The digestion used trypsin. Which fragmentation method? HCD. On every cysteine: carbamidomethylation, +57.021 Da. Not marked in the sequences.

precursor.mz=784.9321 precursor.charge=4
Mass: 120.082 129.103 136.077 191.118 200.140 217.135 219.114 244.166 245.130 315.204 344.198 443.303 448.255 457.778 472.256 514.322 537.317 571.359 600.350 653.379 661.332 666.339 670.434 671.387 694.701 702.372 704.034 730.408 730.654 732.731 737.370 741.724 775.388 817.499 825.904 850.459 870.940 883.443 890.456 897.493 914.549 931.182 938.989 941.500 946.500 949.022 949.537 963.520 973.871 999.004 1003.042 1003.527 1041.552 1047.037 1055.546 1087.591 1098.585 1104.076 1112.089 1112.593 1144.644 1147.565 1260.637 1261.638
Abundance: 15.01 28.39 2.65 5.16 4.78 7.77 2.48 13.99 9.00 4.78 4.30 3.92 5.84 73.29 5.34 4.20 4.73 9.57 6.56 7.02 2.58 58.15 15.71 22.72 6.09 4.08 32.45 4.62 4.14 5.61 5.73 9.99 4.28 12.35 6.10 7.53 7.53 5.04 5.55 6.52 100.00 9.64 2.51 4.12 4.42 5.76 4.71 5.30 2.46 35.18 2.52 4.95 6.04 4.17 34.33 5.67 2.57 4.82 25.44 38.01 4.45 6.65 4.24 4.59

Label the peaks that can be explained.
244.166 y2 +PK, 315.204 y3 +A, 443.303 y4 +K, 571.359 y5 +Q, 670.434 y6 +V, 817.499 y7 +F, 914.549 y8 +P, 457.778 y8^2+, 514.322 y9^2+ +L, 949.537 y16^2+, 1087.591 y18^2+ +FE, 730.408 y25^4+, 219.114 b2 +FA, 448.255 b4 +KT, 666.339 b6 +SM, 737.370 b7 +A, 850.459 b8 +L, 941.500 b16^2+, 999.004 b17^2+ +D, 1055.546 b18^2+ +L, 704.034 b18^3+, 1112.089 b19^2+ +L, 741.724 b19^3+, 129.103 y1-18, 946.500 b9-17, 883.443 b15-17^2+, 1047.037 b18-17^2+, 191.118 a2, 200.140 int AK, 217.135 int PF-28, 245.130 int PF, 344.198 int PFV, 472.256 int PFVQ, 600.350 int PFVQK, 671.387 int PFVQKA, 120.082 Imm-F, 136.077 Imm-Y, 730.654 y25^4+ 13C, 1112.593 b19^2+ 13C

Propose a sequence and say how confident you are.
FAKTSMALLFEHRYSVDLLPFVQKAPK
Certainty: 99%